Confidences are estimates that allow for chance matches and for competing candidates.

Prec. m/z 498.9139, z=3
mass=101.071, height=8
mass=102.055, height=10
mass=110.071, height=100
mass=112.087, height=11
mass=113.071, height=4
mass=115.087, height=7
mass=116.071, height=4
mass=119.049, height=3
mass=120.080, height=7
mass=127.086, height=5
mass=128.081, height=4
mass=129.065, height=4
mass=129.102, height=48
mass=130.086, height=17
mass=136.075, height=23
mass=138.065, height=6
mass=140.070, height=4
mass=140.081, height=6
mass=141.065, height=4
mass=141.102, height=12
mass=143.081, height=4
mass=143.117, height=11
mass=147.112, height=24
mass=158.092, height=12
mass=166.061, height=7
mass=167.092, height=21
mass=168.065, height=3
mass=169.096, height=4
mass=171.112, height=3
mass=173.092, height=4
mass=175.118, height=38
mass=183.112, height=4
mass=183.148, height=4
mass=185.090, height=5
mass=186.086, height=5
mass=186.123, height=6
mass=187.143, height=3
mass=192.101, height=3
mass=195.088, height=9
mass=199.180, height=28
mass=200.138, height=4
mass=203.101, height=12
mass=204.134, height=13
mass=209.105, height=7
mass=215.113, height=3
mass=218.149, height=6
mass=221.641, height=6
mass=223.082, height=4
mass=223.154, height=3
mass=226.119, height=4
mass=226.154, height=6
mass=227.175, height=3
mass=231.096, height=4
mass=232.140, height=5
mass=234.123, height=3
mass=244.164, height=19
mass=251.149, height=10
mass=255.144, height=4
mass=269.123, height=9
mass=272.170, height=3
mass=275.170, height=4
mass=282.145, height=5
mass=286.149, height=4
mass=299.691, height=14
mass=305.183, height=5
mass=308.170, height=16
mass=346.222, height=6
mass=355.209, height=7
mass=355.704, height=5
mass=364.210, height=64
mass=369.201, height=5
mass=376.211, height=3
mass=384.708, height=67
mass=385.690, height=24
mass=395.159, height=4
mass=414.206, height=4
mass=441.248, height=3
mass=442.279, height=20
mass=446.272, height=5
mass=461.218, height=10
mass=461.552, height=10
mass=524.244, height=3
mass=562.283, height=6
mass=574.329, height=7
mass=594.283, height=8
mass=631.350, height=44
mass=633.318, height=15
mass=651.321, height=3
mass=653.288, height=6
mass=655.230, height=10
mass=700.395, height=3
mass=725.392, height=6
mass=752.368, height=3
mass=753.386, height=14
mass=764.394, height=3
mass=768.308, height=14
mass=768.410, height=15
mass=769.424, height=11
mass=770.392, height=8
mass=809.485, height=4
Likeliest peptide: [Carbamidomethyl]-IHSEEDERPIGR
Probability correct: 70%
Competing matches: IH[Carbamidomethyl]SEEDERPIGR - 20%
Measured neutral mass: 1493.720 Da
Annotation (first sequence):
* 102.055 = Imm-E
* 110.071 = Imm-H
* 112.087 = Imm-R-17
* 143.117 = a1
* 158.092 = y1-17
* 171.112 = b1
* 175.118 = y1
* 215.113 = y2-17
* 221.641 = y4(2+)
* 232.140 = y2
* 299.691 = y5(2+)
* 308.170 = b2
* 355.209 = y6-18(2+)
* 364.210 = y6(2+)
* 442.279 = y4
* 524.244 = b4
* 594.283 = y10(2+)
* 653.288 = b5
* 768.308 = b6

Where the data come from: Digestion: trypsin. The mass spectrometer used was Q Exactive HF, with HCD as the fragmentation method.